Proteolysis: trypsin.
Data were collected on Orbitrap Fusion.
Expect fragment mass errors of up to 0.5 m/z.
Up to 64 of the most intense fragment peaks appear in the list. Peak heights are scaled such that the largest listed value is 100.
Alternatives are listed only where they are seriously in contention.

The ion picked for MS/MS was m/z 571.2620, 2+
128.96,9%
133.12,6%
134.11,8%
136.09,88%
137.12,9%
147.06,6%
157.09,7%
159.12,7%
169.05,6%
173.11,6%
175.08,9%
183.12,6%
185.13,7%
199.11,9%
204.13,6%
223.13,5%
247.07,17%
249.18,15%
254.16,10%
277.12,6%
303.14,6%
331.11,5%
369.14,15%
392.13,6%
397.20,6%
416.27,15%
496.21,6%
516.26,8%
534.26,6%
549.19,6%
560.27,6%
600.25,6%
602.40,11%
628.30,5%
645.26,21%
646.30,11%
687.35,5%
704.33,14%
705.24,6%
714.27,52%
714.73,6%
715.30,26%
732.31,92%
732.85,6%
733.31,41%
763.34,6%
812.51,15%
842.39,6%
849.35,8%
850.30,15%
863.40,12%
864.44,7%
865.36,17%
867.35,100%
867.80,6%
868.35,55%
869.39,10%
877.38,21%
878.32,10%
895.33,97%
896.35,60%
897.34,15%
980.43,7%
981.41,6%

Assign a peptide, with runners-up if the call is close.
RPDFESYID, 0.99

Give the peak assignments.
a1	128.96
y1	134.11
Imm-Y	136.09
y2	247.07
b2	254.16
b3	369.14
y3-H2O	392.13
b4	516.26
b5-NH3	628.30
b5	645.26
b5 M+1	646.30
a6	704.33
b6-H2O	714.27
b6	732.31
b7-H2O	877.38
b7	895.33
b7 M+1	896.35
a8	980.43

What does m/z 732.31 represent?
What appears at m/z 732.31 is b6, namely the first 6 residues (RPDFES), charge 1+.

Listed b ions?
b2, b3, b4, b5, b6 and b7.

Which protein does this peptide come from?
phosphoribulokinase (Tery_3654, Q10YF7), residues 164 to 172.

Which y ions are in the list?
y1 and y2.